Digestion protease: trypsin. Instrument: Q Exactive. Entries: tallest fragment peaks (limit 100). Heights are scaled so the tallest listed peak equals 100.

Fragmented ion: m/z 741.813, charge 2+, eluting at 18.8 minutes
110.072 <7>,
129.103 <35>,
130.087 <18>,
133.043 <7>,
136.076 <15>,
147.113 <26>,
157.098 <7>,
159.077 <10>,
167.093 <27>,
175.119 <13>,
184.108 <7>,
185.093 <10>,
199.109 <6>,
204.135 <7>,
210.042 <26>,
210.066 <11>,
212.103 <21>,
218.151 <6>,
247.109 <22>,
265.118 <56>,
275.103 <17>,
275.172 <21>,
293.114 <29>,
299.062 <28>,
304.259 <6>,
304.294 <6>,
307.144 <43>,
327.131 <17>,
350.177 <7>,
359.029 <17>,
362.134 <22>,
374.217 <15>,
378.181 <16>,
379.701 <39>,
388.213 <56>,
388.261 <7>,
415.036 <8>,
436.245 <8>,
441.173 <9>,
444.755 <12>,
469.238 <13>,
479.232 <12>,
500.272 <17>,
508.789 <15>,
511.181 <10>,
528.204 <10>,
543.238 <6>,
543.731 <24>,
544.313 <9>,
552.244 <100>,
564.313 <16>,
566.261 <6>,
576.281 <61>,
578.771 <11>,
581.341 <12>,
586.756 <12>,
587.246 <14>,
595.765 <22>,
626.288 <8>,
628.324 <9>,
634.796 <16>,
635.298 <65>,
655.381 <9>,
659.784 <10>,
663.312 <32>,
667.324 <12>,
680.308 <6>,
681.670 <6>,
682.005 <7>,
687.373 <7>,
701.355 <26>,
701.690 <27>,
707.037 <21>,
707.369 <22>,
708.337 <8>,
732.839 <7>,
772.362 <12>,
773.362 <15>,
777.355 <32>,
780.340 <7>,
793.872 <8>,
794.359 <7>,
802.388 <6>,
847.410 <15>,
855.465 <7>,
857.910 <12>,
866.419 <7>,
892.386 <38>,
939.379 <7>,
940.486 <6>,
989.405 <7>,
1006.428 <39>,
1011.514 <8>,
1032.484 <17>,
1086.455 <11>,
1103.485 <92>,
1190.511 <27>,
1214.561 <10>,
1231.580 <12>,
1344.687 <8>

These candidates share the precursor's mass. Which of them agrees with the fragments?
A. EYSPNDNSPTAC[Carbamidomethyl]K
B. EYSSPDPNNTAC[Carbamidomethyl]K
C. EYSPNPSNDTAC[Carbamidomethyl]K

Option A. Match counts for b and y ions: 14 for A, 9 for B and 11 for C.

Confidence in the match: 0.99
Marked peaks: 147.113 = y1, 307.144 = y2, 378.181 = y3, 479.232 = y4, 576.281 = y5, 663.312 = y6, 777.355 = y7, 892.386 = y8, 1006.428 = y9, 1103.485 = y10, 552.244 = y10(2+), 1190.511 = y11, 595.765 = y11(2+), 293.114 = b2, 129.103 = y1-18, 130.087 = y1-17, 989.405 = y9-17, 1086.455 = y10-17, 543.238 = y10-18(2+), 543.731 = y10-17(2+), 586.756 = y11-18(2+), 587.246 = y11-17(2+), 275.103 = b2-18, 362.134 = b3-18, 265.118 = a2, 157.098 = internal SP-28, 184.108 = internal PN-28, 185.093 = internal SP, 199.109 = internal PT, 212.103 = internal PN, 327.131 = internal PND, 441.173 = internal PNDN, 528.204 = internal PNDNS, 133.043 = immonium C(cam), 136.076 = immonium Y